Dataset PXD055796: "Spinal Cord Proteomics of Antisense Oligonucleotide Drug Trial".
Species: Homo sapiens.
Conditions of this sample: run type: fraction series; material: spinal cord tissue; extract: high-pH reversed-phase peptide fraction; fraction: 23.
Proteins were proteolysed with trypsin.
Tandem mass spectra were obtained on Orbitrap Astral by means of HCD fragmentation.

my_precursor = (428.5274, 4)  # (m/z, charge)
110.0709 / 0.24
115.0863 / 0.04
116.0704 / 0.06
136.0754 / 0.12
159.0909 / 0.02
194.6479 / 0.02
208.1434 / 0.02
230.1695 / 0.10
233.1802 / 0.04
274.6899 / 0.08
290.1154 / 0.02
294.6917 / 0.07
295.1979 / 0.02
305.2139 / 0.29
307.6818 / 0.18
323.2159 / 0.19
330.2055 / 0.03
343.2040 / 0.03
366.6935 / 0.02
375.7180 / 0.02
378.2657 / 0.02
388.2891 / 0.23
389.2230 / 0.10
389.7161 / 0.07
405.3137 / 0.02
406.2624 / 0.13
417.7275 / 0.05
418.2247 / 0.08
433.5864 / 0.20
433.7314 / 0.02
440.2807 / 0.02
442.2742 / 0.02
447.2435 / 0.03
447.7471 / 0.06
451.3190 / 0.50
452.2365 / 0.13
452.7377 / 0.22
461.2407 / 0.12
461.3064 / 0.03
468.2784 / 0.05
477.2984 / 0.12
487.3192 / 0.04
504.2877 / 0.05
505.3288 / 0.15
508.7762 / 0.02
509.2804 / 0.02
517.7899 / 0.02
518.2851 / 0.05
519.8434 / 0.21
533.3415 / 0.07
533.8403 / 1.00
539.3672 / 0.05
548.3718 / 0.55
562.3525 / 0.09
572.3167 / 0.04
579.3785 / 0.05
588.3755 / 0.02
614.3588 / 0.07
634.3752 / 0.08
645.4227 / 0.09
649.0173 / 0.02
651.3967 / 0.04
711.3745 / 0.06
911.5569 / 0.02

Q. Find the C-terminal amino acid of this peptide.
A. It is lysine (K).

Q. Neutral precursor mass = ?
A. 1710.080 Da, which is the difference m/z − 1.00728 multiplied by 4.

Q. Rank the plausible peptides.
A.
  (tmtpro)-TVEK(tmtpro)PPK(tmtpro)	secure, 99%

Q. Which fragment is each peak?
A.
  451.32 y1
  548.37 y2
  274.69 y2++
  645.42 y3
  323.22 y3++
  539.37 y4++
  406.26 b1
  505.33 b2
  634.38 b3
  533.84 b4++
  487.32 b2-H2O
  378.27 a1
  562.35 internal-EK(tmtpro)
  305.21 tag ion

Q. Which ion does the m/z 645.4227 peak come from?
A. The peak at m/z 645.4227 is the ion y3, which here means the last 3 residues (PPK), charge 1+.

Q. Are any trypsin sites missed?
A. No missed sites.

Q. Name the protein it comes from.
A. Spectrin beta chain, erythrocytic (SPTB, P11277), residues 349 to 355; the same sequence is also encoded elsewhere (other genes: 2).